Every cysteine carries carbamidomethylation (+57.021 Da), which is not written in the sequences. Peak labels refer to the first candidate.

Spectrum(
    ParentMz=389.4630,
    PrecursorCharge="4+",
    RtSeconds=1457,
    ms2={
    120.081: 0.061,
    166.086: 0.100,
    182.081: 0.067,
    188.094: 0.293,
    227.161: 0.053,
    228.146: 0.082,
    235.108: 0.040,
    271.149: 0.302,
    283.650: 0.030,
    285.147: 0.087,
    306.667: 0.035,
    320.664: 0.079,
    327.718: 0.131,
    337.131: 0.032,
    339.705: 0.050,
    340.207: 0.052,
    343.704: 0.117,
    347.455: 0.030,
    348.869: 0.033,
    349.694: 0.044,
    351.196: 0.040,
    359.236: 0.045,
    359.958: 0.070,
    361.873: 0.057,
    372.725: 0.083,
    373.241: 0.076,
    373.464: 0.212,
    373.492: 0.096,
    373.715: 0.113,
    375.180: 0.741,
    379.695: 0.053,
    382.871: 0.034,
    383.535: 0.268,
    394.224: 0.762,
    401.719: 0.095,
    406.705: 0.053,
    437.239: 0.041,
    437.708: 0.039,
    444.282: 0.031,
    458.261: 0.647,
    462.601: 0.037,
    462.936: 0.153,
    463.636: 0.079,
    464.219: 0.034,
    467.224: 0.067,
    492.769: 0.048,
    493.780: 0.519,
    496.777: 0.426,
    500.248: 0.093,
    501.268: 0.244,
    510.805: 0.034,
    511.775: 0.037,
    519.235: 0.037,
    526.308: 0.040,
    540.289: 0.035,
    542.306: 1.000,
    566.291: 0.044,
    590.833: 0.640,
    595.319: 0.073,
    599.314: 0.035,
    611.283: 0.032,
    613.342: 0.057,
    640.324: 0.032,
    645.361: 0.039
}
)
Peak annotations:
188.09	b3(2+)
228.15	b2
285.15	b5(2+)
320.66	b6(2+)
351.20	y5(2+)
361.87	y9(3+)
373.46	precursor-CH4SO(4+)
373.72	precursor-CH4SO(4+) iso1
375.18	b3
394.22	y10(3+)
401.72	y6(2+)
458.26	y7(2+)
493.78	y8(2+)
542.31	y9(2+)
590.83	y10(2+)
640.32	b6
Plausible peptides:
- RAM(+15.99)PPAITPSRRW | 0.99
Modifications: oxidation on M3
Share of listed intensity explained: 59%
Cleavages seen: 7 of 12
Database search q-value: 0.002
Stretches of unproven order: R1-A2, P9-W13

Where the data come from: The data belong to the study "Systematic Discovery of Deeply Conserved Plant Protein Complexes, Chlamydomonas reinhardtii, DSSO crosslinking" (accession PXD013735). Taxonomy: Chlamydomonas reinhardtii. Digestion of the proteins employed chymotrypsin. The mass spectrometer used was Orbitrap Fusion Lumos, with CID as the fragmentation method.